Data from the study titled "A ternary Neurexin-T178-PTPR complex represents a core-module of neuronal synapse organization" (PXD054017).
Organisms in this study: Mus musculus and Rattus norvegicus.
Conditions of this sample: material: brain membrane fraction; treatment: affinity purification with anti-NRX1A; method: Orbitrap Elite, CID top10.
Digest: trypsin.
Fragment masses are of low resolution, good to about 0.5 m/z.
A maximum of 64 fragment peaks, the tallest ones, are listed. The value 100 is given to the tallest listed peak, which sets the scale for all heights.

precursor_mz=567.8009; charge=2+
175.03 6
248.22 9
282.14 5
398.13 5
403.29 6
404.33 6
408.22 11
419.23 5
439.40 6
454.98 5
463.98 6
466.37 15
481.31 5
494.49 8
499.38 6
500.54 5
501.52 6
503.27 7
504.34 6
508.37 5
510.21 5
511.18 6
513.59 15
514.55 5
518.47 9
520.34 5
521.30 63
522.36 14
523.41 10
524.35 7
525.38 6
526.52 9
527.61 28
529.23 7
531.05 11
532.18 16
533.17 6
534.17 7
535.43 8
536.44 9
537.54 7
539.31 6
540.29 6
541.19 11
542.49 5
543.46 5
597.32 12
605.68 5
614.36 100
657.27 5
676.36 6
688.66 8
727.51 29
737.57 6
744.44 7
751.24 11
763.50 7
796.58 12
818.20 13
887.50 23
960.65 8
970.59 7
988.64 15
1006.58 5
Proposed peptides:
- RQLTDLC(cam)TK | confident
PTMs: carbamidomethylation on C7
Mass error: +0.8 ppm
Share of listed intensity explained: 43%
Protein match: LETM1 domain-containing protein 1 (Letmd1, Q924L1)
Protein positions: 212-220
Observed mass: 1133.587 Da
Assigned peaks:
| m/z | ion |
|---|---|
| 248.22 | y2 |
| 408.22 | y3 |
| 521.30 | y4 |
| 499.38 | b4 |
| 614.36 | b5 |
| 727.51 | b6 |
| 887.50 | b7 |
| 988.64 | b8 |
| 503.27 | y4-H2O |
| 481.31 | b4-H2O |
| 597.32 | b5-NH3 |
| 970.59 | b8-H2O |
| 522.36 | y4 iso1 |